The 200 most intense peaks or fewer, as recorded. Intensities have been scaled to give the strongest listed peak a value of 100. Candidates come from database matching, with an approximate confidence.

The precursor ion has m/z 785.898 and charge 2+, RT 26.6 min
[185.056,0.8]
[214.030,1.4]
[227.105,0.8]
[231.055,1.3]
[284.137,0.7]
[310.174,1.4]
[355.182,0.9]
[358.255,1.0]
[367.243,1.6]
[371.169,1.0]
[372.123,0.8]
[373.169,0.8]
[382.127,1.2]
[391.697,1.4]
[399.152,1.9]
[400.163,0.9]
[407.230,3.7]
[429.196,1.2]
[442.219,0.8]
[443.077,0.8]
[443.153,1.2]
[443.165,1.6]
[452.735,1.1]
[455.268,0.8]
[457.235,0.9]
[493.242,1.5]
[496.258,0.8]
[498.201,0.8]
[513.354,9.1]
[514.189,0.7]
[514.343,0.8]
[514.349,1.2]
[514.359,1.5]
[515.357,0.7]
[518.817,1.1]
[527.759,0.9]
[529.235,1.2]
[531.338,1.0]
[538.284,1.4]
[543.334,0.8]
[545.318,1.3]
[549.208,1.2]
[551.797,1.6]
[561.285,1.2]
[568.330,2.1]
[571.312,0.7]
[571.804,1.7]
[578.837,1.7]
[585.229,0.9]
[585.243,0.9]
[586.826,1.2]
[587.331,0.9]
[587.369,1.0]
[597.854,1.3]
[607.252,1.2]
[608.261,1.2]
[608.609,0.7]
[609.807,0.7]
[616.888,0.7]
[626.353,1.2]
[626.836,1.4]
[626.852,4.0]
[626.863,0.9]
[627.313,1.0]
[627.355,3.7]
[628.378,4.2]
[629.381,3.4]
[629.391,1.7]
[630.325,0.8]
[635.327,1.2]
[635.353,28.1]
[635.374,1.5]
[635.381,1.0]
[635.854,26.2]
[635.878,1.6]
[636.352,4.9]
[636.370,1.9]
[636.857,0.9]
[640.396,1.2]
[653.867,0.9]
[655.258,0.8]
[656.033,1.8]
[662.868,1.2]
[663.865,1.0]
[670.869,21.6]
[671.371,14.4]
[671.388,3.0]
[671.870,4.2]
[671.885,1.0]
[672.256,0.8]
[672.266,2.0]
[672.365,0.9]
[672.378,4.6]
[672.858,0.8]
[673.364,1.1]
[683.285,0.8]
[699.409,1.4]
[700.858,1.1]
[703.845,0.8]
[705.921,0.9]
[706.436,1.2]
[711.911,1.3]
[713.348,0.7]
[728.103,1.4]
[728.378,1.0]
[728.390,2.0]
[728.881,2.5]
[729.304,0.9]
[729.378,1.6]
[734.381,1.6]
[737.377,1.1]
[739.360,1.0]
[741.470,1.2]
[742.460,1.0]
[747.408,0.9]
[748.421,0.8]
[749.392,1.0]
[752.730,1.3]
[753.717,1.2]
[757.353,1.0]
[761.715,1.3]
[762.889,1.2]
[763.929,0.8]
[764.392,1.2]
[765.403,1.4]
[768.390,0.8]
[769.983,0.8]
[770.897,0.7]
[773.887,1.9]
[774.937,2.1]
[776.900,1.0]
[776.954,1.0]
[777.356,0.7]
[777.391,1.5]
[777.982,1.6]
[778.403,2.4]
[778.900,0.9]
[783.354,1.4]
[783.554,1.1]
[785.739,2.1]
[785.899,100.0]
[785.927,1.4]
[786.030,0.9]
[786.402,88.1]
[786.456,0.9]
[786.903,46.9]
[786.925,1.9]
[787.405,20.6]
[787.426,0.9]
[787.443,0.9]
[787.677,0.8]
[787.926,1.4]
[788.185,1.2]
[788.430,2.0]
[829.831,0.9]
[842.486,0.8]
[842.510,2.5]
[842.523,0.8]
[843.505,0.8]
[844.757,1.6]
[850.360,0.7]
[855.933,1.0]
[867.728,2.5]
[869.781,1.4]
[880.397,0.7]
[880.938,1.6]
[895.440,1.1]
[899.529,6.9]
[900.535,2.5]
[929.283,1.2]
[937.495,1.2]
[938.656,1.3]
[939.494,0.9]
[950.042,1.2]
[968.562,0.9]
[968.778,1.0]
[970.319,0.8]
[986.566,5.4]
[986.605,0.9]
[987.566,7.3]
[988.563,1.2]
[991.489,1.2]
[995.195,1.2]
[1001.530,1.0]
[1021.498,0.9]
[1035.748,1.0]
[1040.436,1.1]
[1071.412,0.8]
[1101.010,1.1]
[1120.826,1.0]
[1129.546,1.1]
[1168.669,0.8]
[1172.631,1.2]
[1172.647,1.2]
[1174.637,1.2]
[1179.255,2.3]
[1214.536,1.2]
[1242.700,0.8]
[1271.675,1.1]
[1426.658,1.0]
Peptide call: DDAPWSGTLDRPLK [secure]
Elemental formula: C69H107N19O23; Calculated monoisotopic mass: 1569.7787 Da; Matched intensity: 66%; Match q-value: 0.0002; Residues whose order the peaks leave open: P12-K14
Peaks accounted for: 367.24 internal-RPL; 399.15 b4+; 513.35 y4+; 585.23 b5+; 586.83 y10++; 587.33 y10++ isotope; 626.35 y11-H2O++; 626.84 y11-NH3++; 628.38 y5+; 629.38 y5+ isotope; 635.35 y11++; 635.85 y11++ isotope; 636.35 y11++ 2nd isotope; 636.86 y11++ 3rd isotope; 670.87 y12++; 671.37 y12++ isotope; 671.87 y12++ 2nd isotope; 672.27 b6+; 703.85 b13-H2O++; 728.39 y13++; 741.47 y6+; 776.90 precursor-H2O++; 777.39 precursor-NH3++; 785.90 precursor++; 786.40 precursor++ isotope; 786.90 precursor++ 2nd isotope; 787.41 precursor++ 3rd isotope; 842.51 y7+; 899.53 y8+; 900.54 y8+ isotope; 968.56 y9-H2O+; 986.57 y9+; 1040.44 b10-H2O+; 1172.65 y10+; 1214.54 b11+

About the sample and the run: The sample material stems from Mus musculus. Conditions of this sample: material: pancreas; extract: endogenous peptide extract. The peptides were not produced by a protease digestion step. Which instrument? timsTOF HT.